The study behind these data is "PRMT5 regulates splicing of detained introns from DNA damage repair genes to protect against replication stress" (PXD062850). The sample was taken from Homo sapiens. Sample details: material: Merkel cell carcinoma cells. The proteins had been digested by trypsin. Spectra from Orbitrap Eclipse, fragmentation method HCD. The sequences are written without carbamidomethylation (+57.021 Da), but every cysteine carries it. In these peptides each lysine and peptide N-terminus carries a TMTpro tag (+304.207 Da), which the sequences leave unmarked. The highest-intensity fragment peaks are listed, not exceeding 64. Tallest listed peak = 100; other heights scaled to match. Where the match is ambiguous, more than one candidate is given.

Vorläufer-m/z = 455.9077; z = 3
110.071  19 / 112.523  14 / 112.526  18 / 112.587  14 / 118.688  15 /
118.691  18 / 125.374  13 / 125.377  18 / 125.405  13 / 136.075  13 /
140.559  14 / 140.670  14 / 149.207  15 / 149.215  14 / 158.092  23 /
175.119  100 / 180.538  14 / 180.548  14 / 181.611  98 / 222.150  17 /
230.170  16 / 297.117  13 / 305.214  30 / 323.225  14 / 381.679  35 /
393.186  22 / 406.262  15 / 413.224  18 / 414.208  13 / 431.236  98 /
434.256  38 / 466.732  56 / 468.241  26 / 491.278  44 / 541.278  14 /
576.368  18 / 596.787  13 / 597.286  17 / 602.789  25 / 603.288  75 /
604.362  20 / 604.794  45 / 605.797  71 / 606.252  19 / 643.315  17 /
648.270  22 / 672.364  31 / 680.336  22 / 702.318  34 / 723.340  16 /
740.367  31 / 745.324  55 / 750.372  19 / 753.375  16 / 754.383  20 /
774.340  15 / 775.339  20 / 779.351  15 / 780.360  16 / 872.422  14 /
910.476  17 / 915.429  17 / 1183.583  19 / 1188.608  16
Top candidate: EGIPPDQQR plus a sodium ion in place of a proton (+21.982 Da), site not determined
Estimated probability: 0.90
Peak labels:
110.071  19 <?> / 112.523  14 <?> / 112.526  18 <?> / 112.587  14 <?> / 118.688  15 <?> /
118.691  18 <?> / 125.374  13 <?> / 125.377  18 <?> / 125.405  13 <?> / 136.075  13 <?> /
140.559  14 <?> / 140.670  14 <?> / 149.207  15 <?> / 149.215  14 <?> / 158.092  23 <y1-NH3> /
175.119  100 <y1> / 180.538  14 <?> / 180.548  14 <?> / 181.611  98 <?> / 222.150  17 <?> /
230.170  16 <?> / 297.117  13 <?> / 305.214  30 <cleaved tag> / 323.225  14 <?> / 381.679  35 <y6++> /
393.186  22 <?> / 406.262  15 <a1> / 413.224  18 <y3-H2O> / 414.208  13 <y3-NH3> / 431.236  98 <y3> /
434.256  38 <b1> / 466.732  56 <y8++> / 468.241  26 <?> / 491.278  44 <b2> / 541.278  14 <?> /
576.368  18 <a3> / 596.787  13 <?> / 597.286  17 <?> / 602.789  25 <?> / 603.288  75 <?> /
604.362  20 <b3> / 604.794  45 <?> / 605.797  71 <?> / 606.252  19 <?> / 643.315  17 <?> /
648.270  22 <y5-NH3> / 672.364  31 <?> / 680.336  22 <?> / 702.318  34 <?> / 723.340  16 <?> /
740.367  31 <?> / 745.324  55 <y6-NH3> / 750.372  19 <?> / 753.375  16 <?> / 754.383  20 <?> /
774.340  15 <?> / 775.339  20 <?> / 779.351  15 <?> / 780.360  16 <?> / 872.422  14 <?> /
910.476  17 <?> / 915.429  17 <y8-NH3> / 1183.583  19 <?> / 1188.608  16 <?>